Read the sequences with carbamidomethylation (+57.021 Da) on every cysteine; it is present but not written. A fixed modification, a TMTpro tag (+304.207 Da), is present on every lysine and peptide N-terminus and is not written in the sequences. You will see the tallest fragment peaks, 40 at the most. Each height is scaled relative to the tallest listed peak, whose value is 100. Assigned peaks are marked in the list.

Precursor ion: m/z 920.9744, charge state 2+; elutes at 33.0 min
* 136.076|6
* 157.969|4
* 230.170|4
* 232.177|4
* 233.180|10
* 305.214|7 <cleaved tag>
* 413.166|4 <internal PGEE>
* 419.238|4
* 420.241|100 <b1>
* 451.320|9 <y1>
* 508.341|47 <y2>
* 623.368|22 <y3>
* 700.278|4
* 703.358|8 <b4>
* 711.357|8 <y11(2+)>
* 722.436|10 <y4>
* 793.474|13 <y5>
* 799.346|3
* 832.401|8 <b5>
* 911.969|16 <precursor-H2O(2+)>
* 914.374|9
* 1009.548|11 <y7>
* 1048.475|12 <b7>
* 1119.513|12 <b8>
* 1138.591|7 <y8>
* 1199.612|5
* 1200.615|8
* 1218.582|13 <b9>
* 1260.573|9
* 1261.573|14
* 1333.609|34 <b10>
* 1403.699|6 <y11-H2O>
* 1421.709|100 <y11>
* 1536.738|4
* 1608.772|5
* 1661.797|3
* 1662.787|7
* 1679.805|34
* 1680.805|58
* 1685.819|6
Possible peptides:
#1 DPGEESEAVDGK 99%
PTMs: only the fixed ones
Mass error: -0.3 ppm
Matched intensity: 69%
Protein match: HECT domain E3 ubiquitin protein ligase 4 (Hectd4, E9Q2E4)
Residues: 1940-1951
Protein's organism: Mus musculus

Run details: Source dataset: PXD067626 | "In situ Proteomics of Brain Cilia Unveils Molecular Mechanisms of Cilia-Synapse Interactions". Sample species: Mus musculus. Sample conditions: extract: streptavidin-enriched biotinylated proteins; fraction: fraction 1. enzyme=trypsin. Fragmentation mode: HCD.